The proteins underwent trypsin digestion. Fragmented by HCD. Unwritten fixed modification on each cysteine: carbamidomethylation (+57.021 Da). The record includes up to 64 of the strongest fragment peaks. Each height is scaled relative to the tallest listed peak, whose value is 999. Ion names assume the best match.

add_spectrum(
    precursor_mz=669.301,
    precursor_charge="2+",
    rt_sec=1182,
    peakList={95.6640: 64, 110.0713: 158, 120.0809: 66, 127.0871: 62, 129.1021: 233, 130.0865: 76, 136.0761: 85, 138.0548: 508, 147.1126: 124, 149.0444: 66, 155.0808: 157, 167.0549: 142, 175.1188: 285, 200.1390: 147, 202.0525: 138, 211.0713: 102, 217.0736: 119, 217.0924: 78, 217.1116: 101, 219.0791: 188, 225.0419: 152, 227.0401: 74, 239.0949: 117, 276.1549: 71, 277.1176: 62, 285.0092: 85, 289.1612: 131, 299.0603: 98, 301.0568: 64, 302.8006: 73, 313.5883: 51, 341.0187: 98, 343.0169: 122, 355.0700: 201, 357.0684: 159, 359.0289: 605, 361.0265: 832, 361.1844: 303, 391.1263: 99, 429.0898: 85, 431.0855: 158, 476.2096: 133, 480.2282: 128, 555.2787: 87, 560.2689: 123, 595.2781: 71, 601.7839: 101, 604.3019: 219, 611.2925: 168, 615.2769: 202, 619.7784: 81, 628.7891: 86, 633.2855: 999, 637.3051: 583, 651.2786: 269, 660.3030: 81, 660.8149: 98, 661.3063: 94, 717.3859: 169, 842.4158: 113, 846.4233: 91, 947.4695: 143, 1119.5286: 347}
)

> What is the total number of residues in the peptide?
Residues: 12.

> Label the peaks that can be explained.
175.1188: y1, 361.1844: y3, 476.2096: y4, 604.3019: y5, 717.3859: y6, 846.4233: y7, 947.4695: y8, 1119.5286: y10, 560.2689: y10(2+), 219.0791: b2, 391.1263: b4, 155.0808: b2-64, 637.3051: precursor-64(2+), 660.3030: precursor-18(2+)

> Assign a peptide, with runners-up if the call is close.
AM(ox)GDTEIKDGER, 0.99